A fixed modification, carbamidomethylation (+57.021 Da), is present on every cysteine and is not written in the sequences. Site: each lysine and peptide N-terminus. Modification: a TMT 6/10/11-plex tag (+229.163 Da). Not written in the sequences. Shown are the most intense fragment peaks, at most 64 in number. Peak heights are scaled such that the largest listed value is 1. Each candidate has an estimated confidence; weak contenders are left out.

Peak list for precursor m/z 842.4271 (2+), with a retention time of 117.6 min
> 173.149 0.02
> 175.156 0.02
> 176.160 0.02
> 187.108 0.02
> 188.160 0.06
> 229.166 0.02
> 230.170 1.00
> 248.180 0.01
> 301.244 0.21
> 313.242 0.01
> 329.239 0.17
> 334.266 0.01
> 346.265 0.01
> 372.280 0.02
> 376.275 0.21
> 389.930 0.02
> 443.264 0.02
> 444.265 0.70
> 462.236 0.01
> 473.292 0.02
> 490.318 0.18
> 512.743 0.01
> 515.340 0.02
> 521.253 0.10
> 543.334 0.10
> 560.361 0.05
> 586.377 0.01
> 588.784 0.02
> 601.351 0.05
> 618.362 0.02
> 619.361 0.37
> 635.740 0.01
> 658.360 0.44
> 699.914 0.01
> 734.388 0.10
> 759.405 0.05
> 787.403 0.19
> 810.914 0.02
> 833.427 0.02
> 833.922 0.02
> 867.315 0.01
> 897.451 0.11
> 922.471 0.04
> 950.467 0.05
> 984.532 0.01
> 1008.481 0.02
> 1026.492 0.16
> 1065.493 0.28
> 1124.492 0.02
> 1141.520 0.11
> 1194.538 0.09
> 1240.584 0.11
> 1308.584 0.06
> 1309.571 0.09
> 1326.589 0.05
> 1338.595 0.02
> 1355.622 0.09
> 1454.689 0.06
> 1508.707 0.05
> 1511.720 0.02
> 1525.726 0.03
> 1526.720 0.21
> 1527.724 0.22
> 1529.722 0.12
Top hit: VDVDEYDENK
P(correct): 99%
Mods: only the fixed ones; Monoisotopic mass: 1682.8405 Da; Error: -0.5 ppm; Share of listed intensity explained: 78%; Cleavages seen: 9 of 9; Observed mass: 1682.840 Da
Annotation: 230.170 tag ion, 301.244 a1, 329.239 b1, 376.275 y1, 444.265 b2, 473.292 y2-NH3, 490.318 y2, 515.340 a3, 543.334 b3, 601.351 y3-H2O, 619.361 y3, 658.360 b4, 734.388 y4, 759.405 a5, 787.403 b5, 833.427 precursor-H2O++, 833.922 precursor-H2O++ 13C, 897.451 y5, 922.471 a6, 950.467 b6, 1008.481 y6-H2O, 1026.492 y6, 1065.493 b7, 1124.492 y7-NH3, 1141.520 y7, 1194.538 b8, 1240.584 y8, 1308.584 b9, 1338.595 y9-NH3, 1355.622 y9

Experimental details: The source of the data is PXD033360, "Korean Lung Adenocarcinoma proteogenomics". Origin (species): Homo sapiens. Sample details: material: lung tissue; clinical group: never-smoker lung adenocarcinoma without EGFR or ALK alteration; extract: tryptic peptides, high-pH reversed-phase fraction, global proteome; fraction: 5. Proteolytic enzyme: trypsin. Instrument: Q Exactive, HCD.